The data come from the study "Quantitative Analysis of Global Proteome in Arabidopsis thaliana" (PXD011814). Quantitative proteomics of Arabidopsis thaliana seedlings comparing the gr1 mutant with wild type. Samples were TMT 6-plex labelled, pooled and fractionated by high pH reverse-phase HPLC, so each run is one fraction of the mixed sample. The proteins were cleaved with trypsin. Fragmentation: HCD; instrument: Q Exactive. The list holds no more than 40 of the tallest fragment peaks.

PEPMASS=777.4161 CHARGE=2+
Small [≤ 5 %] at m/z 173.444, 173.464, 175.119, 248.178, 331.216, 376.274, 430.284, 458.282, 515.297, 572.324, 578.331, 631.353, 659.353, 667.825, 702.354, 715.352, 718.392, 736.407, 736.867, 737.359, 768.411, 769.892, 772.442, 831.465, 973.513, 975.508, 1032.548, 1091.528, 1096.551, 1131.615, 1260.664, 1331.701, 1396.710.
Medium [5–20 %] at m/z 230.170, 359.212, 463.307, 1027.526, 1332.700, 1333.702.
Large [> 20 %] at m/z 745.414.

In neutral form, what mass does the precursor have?
1552.818 Da = 2 × (m/z − 1.00728).

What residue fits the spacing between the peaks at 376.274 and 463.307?
The distance between the peaks is 87.033, which fits the residue mass of serine (S), 87.032.

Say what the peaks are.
{"y1 +K(tmt)": 376.27, "y2 +S": 463.31, "y3 +D": 578.33, "y9": 1096.55, "b1 +(tmt)-E": 359.21, "b2 +V": 458.28, "b3 +G": 515.30, "b4 +G": 572.32, "b5 +S": 659.35, "b6 +L": 772.44, "b9 +GM(ox)D": 1091.53, "y5-CH4SO": 718.39, "y9-CH4SO": 1032.55, "y10-CH4SO": 1131.62, "b9-CH4SO": 1027.53, "a1": 331.22, "a2": 430.28, "precursor-CH4SO 2+": 745.41, "precursor-H2O 2+": 768.41, "whole tag": 230.17}

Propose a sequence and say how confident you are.
1. (tmt)-EVGGSLGM(ox)DSK(tmt), 99%

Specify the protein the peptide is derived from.
AT5g47860/MCA23_20 (MCA23.20, Q9FIJ5), residues 389 to 399 (not unique: other genes encoding it, 1).

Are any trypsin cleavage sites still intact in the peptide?
None present.

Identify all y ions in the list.
y1, y2, y3 and y9.

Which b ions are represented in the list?
b1, b2, b3, b4, b5, b6 and b9.